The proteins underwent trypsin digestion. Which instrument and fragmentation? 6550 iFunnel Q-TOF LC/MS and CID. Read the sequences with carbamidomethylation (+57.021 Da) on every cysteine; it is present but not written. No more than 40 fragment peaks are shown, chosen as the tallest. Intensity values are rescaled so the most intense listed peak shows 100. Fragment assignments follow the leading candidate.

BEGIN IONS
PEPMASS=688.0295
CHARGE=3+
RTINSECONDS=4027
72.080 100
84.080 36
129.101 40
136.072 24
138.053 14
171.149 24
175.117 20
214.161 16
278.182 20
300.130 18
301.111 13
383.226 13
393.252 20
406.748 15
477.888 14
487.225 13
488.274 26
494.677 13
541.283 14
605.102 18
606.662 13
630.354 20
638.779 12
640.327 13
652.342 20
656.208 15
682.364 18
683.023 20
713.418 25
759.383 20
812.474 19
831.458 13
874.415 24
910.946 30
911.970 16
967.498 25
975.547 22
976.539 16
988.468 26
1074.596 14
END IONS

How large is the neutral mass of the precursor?
2061.067 Da, calculated as (m/z − 1.00728) × 3.

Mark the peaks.
mz,ion
72.080,imm(V)
84.080,imm(K-NH3)
175.117,y1
301.111,internal-NDA
383.226,b4-NH3
406.748,b8^2
488.274,b9^2
541.283,y5
652.342,b12^2
682.364,precursor-NH3^3
713.418,b7
759.383,y7
812.474,b8
874.415,y8
910.946,y17^2
967.498,y18^2
975.547,b9
988.468,y9

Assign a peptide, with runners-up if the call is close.
KLASLAEVYVNDAFGTAHR
Match confidence: 95%
Could also be: KLASLADLYVNDAFGTAHR, 5%
The fragments do not clearly separate these candidates.

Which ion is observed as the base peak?
The ion imm(V) accounts for m/z 72.080: the immonium ion of valine.